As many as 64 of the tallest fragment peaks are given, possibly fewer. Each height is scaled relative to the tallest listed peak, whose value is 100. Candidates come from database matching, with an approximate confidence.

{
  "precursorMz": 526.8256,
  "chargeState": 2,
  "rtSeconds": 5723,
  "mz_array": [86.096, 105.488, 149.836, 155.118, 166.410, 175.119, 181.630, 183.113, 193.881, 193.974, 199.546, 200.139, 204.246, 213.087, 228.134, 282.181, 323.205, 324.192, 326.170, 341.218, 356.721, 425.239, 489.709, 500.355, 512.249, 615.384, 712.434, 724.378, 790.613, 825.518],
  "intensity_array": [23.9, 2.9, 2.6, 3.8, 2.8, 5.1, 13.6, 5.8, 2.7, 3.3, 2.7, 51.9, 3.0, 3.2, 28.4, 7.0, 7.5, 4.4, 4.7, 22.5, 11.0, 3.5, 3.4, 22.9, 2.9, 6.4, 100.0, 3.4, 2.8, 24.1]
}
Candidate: NLLPDIVIR
Reliability: 0.50
Other contenders: NLLPDLVIR (0.50)
The sequence fits with Ile and with Leu.
Precursor neutral mass: 1051.637 Da
Assignments, taking the likeliest candidate:
y6	712.434
a2	200.139
b2	228.134
y7	825.518
imm L/I	86.096
y4	500.355
b3	341.218
y6 2+	356.721
b3-H2O	323.205
y5	615.384
y1	175.119
int. LPD	326.170
b3-NH3	324.192
int. PDIV	425.239
int. PD	213.087

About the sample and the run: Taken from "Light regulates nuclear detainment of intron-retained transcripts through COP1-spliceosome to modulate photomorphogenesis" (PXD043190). Sample origin: Arabidopsis thaliana. Sample conditions: genotype: DCS3 overexpression (HA tag); treatment: immunoprecipitation bait DCS3 (HA tag). The protease here was trypsin. The mass spectrometer used was Orbitrap Fusion, with HCD as the fragmentation method.